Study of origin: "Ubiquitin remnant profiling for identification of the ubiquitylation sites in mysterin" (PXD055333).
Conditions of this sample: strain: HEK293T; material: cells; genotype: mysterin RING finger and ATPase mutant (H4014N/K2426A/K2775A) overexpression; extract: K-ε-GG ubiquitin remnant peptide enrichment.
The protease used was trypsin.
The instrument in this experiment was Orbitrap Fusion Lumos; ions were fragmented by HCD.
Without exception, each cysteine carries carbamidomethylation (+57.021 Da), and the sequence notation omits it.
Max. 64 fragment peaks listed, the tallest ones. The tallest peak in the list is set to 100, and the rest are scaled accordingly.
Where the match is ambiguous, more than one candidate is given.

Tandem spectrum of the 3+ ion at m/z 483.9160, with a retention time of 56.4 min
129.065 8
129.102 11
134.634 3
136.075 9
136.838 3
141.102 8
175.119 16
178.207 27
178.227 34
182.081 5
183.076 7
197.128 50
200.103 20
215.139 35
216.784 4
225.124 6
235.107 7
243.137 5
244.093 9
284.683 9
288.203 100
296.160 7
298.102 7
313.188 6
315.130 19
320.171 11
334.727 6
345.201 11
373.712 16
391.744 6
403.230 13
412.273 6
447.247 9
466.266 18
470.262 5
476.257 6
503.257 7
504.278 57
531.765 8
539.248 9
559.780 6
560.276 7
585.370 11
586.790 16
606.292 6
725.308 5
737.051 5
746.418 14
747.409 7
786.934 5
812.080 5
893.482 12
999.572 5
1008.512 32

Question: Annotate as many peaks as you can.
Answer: 175.119 is y1, 200.103 is internal AQ, 215.139 is a2, 225.124 is b2-H2O, 243.137 is b2, 244.093 is internal QD, 288.203 is y2, 296.160 is b3-H2O, 313.188 is internal IAQ, 315.130 is internal AQD, 373.712 is y5++, 403.230 is y3, 447.247 is y6++, 504.278 is y4, 539.248 is b5-H2O, 559.780 is y8-H2O++, 560.276 is y8-NH3++, 606.292 is internal DFK(+114.04)T, 746.418 is y5, 893.482 is y6, 1008.512 is y7

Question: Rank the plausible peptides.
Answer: EIAQDFK(+114.04)TDLR
Match probability: 99%

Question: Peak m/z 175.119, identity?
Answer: m/z 175.119 is y1: the last residue (R), charge 1+.

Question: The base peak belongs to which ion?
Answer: The annotation at m/z 288.203 is y2, which stands for the last 2 residues (LR), charge 1+.

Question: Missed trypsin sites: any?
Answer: Zero missed sites.